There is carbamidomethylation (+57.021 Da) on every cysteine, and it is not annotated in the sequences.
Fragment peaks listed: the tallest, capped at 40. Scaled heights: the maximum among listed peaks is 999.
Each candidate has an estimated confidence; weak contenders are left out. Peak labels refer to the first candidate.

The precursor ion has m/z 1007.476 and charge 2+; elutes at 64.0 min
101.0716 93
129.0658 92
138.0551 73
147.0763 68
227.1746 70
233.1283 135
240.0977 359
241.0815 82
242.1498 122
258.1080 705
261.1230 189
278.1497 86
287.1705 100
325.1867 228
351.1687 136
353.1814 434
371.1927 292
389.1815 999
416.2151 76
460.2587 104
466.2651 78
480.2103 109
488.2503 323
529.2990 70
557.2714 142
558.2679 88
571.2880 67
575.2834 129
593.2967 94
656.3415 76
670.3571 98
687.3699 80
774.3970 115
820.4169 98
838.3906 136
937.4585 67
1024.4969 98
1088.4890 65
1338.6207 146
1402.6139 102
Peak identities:
258.11: b2
353.18: b3-H2O
240.10: b2-H2O
371.19: b3
1338.62: y13-CH4SO
351.17: y3
838.39: y8
575.28: y5-H2O
242.15: internal QI
774.40: y8-CH4SO
480.21: y4
1402.61: y13
287.17: y3-CH4SO
1024.50: y10-CH4SO
593.30: y5
101.07: imm Q
241.08: b2-NH3
687.37: y7-CH4SO
466.27: b4-H2O
416.22: y4-CH4SO
227.17: internal IL
529.30: y5-CH4SO
937.46: y9-CH4SO
1088.49: y10
Rank 1: EQILQGEQSYSSALEGM[Oxidation]K
Estimated confidence: probable, 90%
Other candidates: none
PTMs: oxidation on M17
Elemental formula: C84H136N22O33S
Theoretical neutral mass: 2012.9361 Da
Intensity explained: 57%
Bond coverage: 8 of 17
Protein: Centrosomal protein of 63 kDa (CEP63, Q96MT8)
Species: Homo sapiens
Observed mass: 2012.937 Da
Residues whose order the peaks leave open: E1-Q2, L4-Q5, G6-Q8, S9-Y10, S11-A13, G16-K18

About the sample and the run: Taxonomy: Homo sapiens. Conditions of this sample: material: purified centrosomes; extract: centrosome fraction; method: nanoLC-MS/MS, Q Exactive. enzyme=trypsin. The fragmentation method was HCD.